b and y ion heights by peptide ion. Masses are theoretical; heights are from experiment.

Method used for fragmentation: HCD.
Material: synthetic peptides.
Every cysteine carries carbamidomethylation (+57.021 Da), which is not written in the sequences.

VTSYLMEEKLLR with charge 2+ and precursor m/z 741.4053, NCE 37
918.508 <1000> [y7] 175.119 <570> [y1] 1031.592 <530> [y8]
787.467 <480> [y6] 1281.687 <410> [y10] 529.382 <280> [y4]
658.425 <270> [y5] 201.123 <240> [b2] 1194.655 <160> [y9]
401.287 <100> [y3] 288.203 <90> [y2] 459.758 <90> [y7(2+)]
516.299 <90> [y8(2+)] 1382.735 <90> [y11] 288.155 <40> [b3]

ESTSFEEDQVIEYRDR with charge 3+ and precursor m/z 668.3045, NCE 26
726.342 <1000> [y11(2+)] 799.876 <720> [y12(2+)] 843.392 <480> [y13(2+)]
661.820 <390> [y10(2+)] 893.916 <280> [y14(2+)] 597.299 <130> [y9(2+)]
539.786 <90> [y8(2+)] 937.432 <60> [y15(2+)] 175.119 <40> [y1]
217.082 <40> [b2] 369.680 <20> [y5(2+)] 426.222 <20> [y6(2+)]

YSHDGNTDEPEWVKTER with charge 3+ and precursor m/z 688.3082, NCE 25
522.777 <1000> [y8(2+)] 838.382 <517> [y14(2+)] 533.304 <396> [y4]
780.868 <396> [y13(2+)] 1019.370 <396> [b9] 632.373 <362> [y5]
175.119 <276> [y1] 587.299 <276> [y9(2+)] 818.452 <276> [y6]
1044.547 <259> [y8] 890.328 <241> [b8] 409.730 <224> [y6(2+)]
405.209 <172> [y3] 503.188 <155> [b4] 388.162 <138> [b3]
906.911 <103> [y15(2+)] 1245.465 <103> [b11] 445.667 <86> [b8(2+)]
674.253 <86> [b6] 947.495 <86> [y7] 316.690 <69> [y5(2+)]
510.189 <69> [b9(2+)] 623.236 <69> [b11(2+)] 695.336 <69> [y11(2+)]
267.156 <52> [y4(2+)] 558.715 <52> [b10(2+)]

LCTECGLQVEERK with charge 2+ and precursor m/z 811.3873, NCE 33
1348.653 <1000> [y11] 1118.562 <773> [y9] 958.532 <742> [y8]
274.122 <576> [b2] 788.426 <470> [y6] 754.845 <455> [y12(2+)]
1247.605 <439> [y10] 561.299 <409> [y4] 660.367 <379> [y5]
674.830 <303> [y11(2+)] 303.214 <227> [y2] 432.257 <212> [y3]
559.785 <182> [y9(2+)] 901.510 <136> [y7] 375.170 <121> [b3]
504.212 <91> [b4] 479.769 <61> [y8(2+)] 624.306 <45> [y10(2+)]